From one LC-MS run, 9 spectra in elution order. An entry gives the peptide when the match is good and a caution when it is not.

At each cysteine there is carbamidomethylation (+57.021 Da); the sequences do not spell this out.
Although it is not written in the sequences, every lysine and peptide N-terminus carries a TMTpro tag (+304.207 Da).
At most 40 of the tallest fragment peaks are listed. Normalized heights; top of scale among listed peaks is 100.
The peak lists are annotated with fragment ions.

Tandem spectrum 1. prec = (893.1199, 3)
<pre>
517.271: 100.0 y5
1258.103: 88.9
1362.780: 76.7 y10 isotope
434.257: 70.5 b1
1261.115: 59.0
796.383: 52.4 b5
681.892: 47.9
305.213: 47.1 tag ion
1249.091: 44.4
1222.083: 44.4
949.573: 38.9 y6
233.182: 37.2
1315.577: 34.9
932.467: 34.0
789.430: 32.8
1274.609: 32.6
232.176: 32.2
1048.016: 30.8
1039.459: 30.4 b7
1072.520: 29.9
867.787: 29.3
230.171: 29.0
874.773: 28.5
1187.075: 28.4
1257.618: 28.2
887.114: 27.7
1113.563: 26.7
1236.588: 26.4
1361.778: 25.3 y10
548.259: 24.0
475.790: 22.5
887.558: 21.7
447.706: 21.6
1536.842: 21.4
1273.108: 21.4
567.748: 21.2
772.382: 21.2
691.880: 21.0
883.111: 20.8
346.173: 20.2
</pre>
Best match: EMSGSNETSSPVSEKPSASR with an M+2 precursor
Match probability: 0.90
Next best: nothing close

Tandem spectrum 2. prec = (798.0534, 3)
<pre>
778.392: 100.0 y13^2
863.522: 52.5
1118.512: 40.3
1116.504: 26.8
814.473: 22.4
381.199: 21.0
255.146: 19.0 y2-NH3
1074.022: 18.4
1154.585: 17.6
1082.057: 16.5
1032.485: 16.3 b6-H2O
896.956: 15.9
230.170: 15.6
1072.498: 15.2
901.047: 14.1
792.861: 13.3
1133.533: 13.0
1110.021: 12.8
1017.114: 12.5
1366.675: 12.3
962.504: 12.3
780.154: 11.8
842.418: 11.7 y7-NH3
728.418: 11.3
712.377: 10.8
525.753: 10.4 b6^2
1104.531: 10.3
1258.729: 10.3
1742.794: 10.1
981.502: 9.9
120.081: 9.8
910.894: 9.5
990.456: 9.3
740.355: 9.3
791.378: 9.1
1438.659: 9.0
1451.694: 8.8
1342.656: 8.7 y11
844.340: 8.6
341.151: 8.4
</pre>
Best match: CQEN[Deamidated]GRWEAPQISCVPR
Match probability: 0.55
Next best: nothing close

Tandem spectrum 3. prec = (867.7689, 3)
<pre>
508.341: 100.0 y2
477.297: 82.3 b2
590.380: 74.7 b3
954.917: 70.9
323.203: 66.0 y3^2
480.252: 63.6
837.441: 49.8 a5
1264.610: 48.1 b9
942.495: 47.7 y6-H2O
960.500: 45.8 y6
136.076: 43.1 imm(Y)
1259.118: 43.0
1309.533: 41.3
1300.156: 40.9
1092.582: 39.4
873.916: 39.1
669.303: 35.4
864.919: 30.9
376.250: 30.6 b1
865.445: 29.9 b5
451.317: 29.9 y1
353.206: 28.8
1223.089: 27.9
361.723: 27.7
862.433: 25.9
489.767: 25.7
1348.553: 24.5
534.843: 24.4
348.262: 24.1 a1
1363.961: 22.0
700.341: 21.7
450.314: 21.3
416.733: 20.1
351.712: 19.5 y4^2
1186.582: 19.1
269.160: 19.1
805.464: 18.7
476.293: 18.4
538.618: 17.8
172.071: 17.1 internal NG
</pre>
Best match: ATLDCLNGDYNVEEGHGK with an M+1 precursor
Match probability: 0.99
Next best: nothing close

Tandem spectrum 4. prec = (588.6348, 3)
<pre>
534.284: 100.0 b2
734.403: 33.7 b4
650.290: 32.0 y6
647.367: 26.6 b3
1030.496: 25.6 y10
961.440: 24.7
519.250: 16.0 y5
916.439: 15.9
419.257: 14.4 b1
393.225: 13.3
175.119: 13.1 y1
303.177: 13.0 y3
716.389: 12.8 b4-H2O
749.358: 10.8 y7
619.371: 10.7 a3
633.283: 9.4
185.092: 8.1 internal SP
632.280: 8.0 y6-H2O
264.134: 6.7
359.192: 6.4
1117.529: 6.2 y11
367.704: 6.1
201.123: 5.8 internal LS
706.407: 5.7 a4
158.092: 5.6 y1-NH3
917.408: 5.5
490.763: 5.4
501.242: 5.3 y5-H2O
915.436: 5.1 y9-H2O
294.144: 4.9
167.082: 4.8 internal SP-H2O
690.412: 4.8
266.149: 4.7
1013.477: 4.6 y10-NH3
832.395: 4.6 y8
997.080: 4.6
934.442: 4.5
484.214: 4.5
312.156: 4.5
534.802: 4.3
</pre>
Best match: NDLSPTT[Dehydrated]VMSEGAR
Match probability: 0.80
Next best: NDLSPT[Dehydrated]TVMSEGAR [0.10]

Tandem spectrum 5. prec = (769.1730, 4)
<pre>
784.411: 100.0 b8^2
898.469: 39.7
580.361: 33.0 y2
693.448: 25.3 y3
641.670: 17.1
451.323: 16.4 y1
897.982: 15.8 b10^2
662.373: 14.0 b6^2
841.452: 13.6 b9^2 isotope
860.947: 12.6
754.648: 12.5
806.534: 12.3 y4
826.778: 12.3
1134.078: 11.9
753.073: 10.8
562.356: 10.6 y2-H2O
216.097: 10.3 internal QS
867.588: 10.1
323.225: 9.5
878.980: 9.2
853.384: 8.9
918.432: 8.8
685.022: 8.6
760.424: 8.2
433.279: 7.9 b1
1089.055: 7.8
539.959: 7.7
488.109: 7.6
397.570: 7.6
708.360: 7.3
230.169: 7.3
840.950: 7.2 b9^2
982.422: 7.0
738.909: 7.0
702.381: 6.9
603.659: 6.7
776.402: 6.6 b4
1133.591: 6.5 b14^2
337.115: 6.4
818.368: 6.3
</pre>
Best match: QLDDKDDEINQQSQLIEK with an M+2 precursor
Match probability: 0.95
Next best: nothing close

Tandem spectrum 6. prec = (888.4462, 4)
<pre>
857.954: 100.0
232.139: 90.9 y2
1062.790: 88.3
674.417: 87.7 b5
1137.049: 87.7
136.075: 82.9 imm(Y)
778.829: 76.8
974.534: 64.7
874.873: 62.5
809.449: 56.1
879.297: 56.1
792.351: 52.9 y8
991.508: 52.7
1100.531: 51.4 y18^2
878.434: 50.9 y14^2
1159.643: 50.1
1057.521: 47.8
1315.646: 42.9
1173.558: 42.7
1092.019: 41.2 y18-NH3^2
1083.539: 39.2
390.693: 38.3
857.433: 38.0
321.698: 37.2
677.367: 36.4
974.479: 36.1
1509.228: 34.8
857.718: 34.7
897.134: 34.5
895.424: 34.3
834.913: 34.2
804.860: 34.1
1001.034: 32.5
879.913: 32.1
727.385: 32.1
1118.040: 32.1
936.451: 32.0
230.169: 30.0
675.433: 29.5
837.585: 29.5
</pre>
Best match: LGAGALN[Deamidated]AGSYASLEDTSDKLDGTASEDGR
Match probability: 0.60
Next best: nothing close

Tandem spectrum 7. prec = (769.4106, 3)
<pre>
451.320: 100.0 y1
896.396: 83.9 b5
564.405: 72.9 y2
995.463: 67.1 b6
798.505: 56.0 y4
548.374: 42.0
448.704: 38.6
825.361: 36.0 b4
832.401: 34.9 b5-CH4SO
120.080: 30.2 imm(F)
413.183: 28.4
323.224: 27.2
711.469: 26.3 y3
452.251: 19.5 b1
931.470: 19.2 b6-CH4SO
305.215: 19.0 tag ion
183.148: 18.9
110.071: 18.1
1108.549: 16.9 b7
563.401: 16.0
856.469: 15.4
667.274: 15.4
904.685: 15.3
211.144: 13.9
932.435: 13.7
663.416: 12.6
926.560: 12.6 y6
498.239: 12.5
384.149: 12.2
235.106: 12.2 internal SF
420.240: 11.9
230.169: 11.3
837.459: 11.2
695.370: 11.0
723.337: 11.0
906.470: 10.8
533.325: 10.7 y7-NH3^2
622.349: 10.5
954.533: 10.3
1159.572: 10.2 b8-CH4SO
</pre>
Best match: M[Oxidation]EDEAVLDRGASFLK with an M+1 precursor
Match probability: 0.90
Next best: nothing close

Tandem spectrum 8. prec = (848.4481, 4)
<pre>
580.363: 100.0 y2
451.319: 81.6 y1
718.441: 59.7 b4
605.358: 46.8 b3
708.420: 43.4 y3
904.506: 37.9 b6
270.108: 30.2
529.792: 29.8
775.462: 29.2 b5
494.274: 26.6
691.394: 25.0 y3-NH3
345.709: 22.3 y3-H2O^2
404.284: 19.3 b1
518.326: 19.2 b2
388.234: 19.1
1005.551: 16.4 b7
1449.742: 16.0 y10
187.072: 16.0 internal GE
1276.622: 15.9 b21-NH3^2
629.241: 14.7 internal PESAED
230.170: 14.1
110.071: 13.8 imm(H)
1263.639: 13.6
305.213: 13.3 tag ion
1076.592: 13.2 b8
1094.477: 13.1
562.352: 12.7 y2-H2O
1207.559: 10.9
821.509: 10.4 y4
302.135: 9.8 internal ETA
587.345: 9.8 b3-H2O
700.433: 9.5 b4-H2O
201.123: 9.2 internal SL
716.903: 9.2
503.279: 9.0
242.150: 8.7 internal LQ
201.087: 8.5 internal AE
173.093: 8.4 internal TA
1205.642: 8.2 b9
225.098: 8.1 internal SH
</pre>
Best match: VNSLGETAERLIQ[Deamidated]SHPESAEDLQEK with an M+1 precursor
Match probability: 0.80
Next best: VNSLGETAERLIQSHPESAEDLQEK with an M+2 precursor [0.05]

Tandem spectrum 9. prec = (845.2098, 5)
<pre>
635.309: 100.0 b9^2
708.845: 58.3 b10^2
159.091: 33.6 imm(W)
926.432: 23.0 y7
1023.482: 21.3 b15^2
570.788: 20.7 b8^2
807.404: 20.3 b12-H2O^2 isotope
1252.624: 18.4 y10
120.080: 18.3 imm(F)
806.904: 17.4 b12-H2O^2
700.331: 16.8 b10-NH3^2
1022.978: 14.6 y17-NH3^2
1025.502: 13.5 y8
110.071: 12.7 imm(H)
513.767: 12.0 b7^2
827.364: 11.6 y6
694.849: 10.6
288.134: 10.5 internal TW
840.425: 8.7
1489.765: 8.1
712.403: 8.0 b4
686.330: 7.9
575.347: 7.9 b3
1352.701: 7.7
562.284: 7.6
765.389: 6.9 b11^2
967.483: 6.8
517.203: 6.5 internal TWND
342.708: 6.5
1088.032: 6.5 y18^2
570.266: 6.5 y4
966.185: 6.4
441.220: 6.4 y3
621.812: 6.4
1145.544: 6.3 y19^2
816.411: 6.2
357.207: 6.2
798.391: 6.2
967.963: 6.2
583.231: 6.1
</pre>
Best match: AQAHAENNEFITWNDIQACVDHVNLVVQEEHER with an M+2 precursor
Match probability: 0.90
Next best: nothing close

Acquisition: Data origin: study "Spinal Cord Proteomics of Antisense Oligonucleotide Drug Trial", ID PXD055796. Material from Homo sapiens was analysed. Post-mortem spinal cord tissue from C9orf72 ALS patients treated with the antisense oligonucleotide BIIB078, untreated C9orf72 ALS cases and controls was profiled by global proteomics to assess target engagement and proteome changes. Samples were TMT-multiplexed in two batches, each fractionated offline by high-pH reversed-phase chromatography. The sample: run type: fraction series; material: spinal cord tissue; extract: high-pH reversed-phase peptide fraction; fraction: 60. Digestion enzyme: trypsin. Which instrument and fragmentation? Orbitrap Astral and HCD.